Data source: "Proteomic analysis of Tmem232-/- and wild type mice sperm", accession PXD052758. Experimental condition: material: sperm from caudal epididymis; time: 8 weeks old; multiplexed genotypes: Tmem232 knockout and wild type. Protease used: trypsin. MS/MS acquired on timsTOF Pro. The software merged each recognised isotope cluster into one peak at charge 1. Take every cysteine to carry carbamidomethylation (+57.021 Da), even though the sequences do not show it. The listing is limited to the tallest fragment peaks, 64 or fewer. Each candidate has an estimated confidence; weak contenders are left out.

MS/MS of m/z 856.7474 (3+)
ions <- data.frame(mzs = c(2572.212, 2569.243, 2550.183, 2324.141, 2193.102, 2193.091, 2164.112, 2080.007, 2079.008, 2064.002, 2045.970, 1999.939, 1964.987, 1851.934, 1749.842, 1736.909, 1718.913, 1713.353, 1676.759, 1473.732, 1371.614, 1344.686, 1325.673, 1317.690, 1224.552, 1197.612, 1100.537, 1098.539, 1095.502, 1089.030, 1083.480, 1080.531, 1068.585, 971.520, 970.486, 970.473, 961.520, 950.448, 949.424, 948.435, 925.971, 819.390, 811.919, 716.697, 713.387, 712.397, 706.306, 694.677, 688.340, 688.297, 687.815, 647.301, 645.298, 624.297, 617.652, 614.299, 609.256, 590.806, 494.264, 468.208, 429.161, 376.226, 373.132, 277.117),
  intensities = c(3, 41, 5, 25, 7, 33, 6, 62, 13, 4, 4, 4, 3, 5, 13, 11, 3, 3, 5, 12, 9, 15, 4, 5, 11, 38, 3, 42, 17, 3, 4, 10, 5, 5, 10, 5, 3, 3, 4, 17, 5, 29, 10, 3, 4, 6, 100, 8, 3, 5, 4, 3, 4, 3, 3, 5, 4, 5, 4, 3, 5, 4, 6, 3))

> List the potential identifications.
ENEIKENIQVFEFELPSEDMK
Reliability: 99%

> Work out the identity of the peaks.
609.256 = y5, 706.306 = y6, 819.390 = y7, 948.435 = y8, 1095.502 = y9, 1224.552 = y10, 1371.614 = y11, 373.132 = b3, 970.486 = b8, 1098.539 = b9, 1197.612 = b10, 1344.686 = b11, 1473.732 = b12, 1749.842 = b14, 688.297 = y6-H2O, 468.208 = b4-H2O, 1080.531 = b9-H2O, 590.806 = b10-NH3 2+, 277.117 = int FE, 429.161 = int PSED

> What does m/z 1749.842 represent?
m/z 1749.842 is identified as b14, representing the first 14 residues (ENEIKENIQVFEFE), charge 1+.

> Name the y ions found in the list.
y5, y6, y7, y8, y9, y10 and y11.

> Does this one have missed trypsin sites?
1 skipped, after K5.